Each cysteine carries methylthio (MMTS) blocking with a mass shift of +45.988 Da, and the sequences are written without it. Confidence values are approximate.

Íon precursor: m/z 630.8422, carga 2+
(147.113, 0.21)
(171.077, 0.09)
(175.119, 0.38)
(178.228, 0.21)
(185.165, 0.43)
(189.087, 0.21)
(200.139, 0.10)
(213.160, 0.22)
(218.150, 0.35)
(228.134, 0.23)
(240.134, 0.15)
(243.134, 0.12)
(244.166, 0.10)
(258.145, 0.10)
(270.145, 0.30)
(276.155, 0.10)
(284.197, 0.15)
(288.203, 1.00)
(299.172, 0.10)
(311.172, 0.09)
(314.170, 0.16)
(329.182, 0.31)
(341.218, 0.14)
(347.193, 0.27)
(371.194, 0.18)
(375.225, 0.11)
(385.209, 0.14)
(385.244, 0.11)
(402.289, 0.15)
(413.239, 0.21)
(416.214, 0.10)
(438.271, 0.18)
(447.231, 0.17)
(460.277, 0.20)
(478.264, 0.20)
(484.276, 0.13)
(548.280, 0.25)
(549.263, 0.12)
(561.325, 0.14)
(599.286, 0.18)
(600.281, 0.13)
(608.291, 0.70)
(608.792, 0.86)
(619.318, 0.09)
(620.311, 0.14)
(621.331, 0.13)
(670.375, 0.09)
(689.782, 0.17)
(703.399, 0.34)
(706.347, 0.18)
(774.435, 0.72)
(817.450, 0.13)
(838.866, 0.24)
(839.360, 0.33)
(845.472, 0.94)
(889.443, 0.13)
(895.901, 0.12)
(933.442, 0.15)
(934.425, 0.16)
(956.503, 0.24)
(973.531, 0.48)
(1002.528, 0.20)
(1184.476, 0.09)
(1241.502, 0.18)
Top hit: TSVQAAAASVVEK, probability 99%
Matched intensity: 31% | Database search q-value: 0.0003 | Neutral mass: 1259.670 Da
Ions assigned: {"147.113": "y1", "171.077": "b2-H2O", "189.087": "b2", "258.145": "y2-H2O", "270.145": "b3-H2O", "276.155": "y2", "299.172": "int. VQA", "329.182": "int. AASV", "375.225": "y3", "416.214": "b4", "478.264": "y10-H2O^2", "561.325": "y5", "703.399": "y7", "774.435": "y8", "845.472": "y9", "956.503": "y10-NH3", "973.531": "y10"}

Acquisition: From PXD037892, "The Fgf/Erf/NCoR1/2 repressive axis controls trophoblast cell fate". The specimen is from Mus musculus. Sample conditions: strain: TSGFP trophoblast stem cell line; material: trophoblast stem cells; genotype: Tbl1x-3xFlag overexpression; treatment: PD0325901; dose: 3 µM; extract: anti-FLAG co-immunoprecipitation of nuclear extract, on-bead digest; method: Orbitrap Fusion Lumos. Digestion protease: trypsin. Ion dissociation was performed by HCD.